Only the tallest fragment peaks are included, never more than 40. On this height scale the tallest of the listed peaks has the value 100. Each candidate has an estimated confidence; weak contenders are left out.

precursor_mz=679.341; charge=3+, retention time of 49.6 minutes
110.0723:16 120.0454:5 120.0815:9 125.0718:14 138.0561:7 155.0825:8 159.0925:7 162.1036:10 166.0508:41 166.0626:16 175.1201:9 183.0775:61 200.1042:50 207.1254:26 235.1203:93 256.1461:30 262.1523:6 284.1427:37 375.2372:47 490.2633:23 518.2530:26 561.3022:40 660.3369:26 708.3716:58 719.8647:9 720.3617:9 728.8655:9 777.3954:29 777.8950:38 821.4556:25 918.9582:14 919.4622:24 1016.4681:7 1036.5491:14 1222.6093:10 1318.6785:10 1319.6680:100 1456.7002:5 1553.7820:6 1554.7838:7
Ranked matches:
- AQPWPHPGQ(deam)SQLFADLSR	95%
Modifications: deamidation on Q9; Chemical formula: C92H134N26O27; Monoisotopic mass: 2034.9912 Da; Intensity explained: 88%; Bonds covered: 13 of 17; Organism: Homo sapiens; Precursor neutral mass: 2035.001 Da
Annotated peaks: {"y1": 175.1201, "y2": 262.1523, "y3": 375.2372, "y4": 490.2633, "y5": 561.3022, "y6": 708.3716, "y7": 821.4556, "y9": 1036.5491, "y11": 1222.6093, "y12": 1319.6680, "y12^2": 660.3369, "y13^2": 728.8655, "y14": 1553.7820, "y14^2": 777.3954, "y16^2": 918.9582, "b2": 200.1042, "y13-H2O^2": 719.8647, "b2-NH3": 183.0775, "int PG": 155.0825, "int PH-CO": 207.1254, "int PH": 235.1203, "int PW-CO": 256.1461, "int PW": 284.1427, "int PWPH": 518.2530, "H immonium": 110.0723, "F immonium": 120.0815, "W immonium": 159.0925, "y13-H2O^2 M+1": 720.3617, "y14^2 M+1": 777.8950, "y16^2 M+1": 919.4622, "y14 M+1": 1554.7838}

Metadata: Origin (species): Homo sapiens. For digestion, trypsin was used. Precursor fragmentation: HCD.